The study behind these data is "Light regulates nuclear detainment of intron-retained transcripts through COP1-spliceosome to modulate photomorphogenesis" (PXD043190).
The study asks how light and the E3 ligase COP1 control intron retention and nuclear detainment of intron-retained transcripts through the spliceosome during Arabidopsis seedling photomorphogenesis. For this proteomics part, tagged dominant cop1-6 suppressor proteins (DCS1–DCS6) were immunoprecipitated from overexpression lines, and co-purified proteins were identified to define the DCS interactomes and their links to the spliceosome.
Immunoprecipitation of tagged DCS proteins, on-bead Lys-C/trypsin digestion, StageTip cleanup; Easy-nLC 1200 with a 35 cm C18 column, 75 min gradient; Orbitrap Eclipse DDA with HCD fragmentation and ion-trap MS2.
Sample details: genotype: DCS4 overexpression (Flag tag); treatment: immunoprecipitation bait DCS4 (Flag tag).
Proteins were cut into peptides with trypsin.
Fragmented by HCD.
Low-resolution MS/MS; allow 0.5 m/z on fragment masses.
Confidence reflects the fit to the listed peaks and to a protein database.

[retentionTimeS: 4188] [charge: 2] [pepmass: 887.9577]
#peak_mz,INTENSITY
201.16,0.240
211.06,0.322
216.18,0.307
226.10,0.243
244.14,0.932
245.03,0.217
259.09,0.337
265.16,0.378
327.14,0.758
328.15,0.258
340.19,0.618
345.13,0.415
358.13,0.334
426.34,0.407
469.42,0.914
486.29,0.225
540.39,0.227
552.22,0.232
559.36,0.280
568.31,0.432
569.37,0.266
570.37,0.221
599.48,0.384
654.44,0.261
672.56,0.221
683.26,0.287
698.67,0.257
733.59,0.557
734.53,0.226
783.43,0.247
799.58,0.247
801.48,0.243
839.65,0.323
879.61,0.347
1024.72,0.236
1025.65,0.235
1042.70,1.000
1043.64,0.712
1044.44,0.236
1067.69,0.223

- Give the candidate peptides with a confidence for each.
  - NETVDLEKIPIEEVF | firm, 99%

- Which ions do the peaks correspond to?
  216.18 -> a2, 226.10 -> b2-H2O, 244.14 -> b2, 265.16 -> y2, 327.14 -> b3-H2O, 345.13 -> b3, 426.34 -> b4-H2O, 559.36 -> b5, 654.44 -> b6-H2O, 672.56 -> b6, 733.59 -> y6, 734.53 -> y6 isotope, 783.43 -> b7-H2O, 801.48 -> b7, 1024.72 -> b9-H2O, 1042.70 -> b9, 1043.64 -> b9 isotope

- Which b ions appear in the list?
  b2, b3, b5, b6, b7 and b9.

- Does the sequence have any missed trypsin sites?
  Missed sites: 1, after K8.